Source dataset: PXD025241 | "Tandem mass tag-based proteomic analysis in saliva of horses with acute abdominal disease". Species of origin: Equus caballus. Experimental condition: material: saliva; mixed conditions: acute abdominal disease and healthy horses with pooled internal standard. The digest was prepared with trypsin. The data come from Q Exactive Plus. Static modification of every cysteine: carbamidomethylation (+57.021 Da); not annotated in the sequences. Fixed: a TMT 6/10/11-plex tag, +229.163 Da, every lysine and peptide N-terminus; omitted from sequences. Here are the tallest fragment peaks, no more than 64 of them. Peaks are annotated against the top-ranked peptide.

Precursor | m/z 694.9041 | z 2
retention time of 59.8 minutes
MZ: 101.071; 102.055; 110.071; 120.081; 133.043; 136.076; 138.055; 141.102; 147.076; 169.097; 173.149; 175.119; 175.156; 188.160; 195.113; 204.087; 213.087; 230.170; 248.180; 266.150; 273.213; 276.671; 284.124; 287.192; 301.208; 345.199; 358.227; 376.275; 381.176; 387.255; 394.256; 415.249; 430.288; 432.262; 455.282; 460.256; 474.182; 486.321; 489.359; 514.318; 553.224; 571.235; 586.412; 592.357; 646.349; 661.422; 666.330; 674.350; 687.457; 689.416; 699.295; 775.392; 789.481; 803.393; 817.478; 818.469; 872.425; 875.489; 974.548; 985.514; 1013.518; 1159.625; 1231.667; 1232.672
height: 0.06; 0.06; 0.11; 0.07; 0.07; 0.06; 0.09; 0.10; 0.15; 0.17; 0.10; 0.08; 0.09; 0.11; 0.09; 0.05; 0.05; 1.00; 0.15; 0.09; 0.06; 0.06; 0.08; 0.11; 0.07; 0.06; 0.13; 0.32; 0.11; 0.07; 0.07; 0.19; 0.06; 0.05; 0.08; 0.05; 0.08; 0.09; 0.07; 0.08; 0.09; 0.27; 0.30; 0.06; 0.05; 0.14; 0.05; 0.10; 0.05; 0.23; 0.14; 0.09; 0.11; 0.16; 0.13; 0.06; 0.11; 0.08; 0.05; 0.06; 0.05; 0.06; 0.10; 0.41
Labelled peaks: 376.275 = y1 +K, 489.359 = y2 +L, 586.412 = y3 +P, 358.227 = y4(2+) +E, 875.489 = y5 +C, 974.548 = y6 +V, 287.192 = b1 +G, 415.249 = b2 +Q, 514.318 = b3 +V, 674.350 = b4 +C, 803.393 = b5 +E, 1013.518 = b7 +PL, 387.255 = a2, 486.321 = a3, 646.349 = a4, 775.392 = a5, 101.071 = imm Q, 102.055 = imm E, 133.043 = imm C(cam), 230.170 = intact tag
Candidate sequences:
1. GQVCEPLK, 99%
PTMs: only the fixed ones
Chemical formula: C55[13C]8H107N13[15N]2O17S
Calculated mass: 1387.7899 Da
Matched intensity: 41%
Bond coverage: 7 of 7
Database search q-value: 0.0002
From protein: Fc gamma binding protein (FCGBP, A0A3Q2I7S8)
Location: 1326-1333
Measured neutral mass: 1387.794 Da
Cleavage: one end was not made by the enzyme
Order taken from the database: none